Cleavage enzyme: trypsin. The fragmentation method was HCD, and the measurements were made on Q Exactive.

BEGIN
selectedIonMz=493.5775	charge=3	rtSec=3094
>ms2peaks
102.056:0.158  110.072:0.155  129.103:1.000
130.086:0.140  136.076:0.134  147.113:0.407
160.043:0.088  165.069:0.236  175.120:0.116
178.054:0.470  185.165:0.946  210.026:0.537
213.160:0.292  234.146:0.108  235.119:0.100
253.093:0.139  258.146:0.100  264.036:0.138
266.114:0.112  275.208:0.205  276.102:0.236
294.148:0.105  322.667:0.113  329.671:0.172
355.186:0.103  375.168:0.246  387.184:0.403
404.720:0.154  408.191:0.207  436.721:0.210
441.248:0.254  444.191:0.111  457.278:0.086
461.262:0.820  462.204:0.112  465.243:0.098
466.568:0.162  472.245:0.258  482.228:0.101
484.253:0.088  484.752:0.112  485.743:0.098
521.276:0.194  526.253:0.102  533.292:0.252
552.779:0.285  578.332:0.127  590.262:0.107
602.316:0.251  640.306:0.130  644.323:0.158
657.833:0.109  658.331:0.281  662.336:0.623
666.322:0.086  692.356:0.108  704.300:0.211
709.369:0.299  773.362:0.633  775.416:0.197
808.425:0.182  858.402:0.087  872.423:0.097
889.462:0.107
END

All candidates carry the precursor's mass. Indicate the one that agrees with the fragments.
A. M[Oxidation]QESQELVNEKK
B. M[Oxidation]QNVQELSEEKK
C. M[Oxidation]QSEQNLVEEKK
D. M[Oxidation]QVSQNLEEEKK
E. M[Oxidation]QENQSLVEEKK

D; M[Oxidation]QVSQNLEEEKK. Matched b and y ions per candidate: 4 for A, 5 for B, 5 for C, 13 for D and 5 for E.

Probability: 99%
Peaks accounted for: y1-H2O at 129.103 | y5 at 662.336 | y1 at 147.113 | internal EEK at 387.184 | y9²⁺ at 552.779 | precursor-CH4SO³⁺ at 472.245 | y4 at 533.292 | y10²⁺ at 602.316 | b3 at 375.168 | b2 at 276.102 | b6 at 704.300 | y7-NH3²⁺ at 436.721 | y2 at 275.208 | y6 at 775.416 | imm. E at 102.056 | y5-H2O at 644.323 | y1-NH3 at 130.086 | b6-CH4SO at 640.306 | y5-H2O²⁺ at 322.667 | b4 at 462.204 | b4-H2O at 444.191 | y11-NH3²⁺ at 657.833 | y7 at 889.462 | b5 at 590.262 | y4-H2O²⁺ at 258.146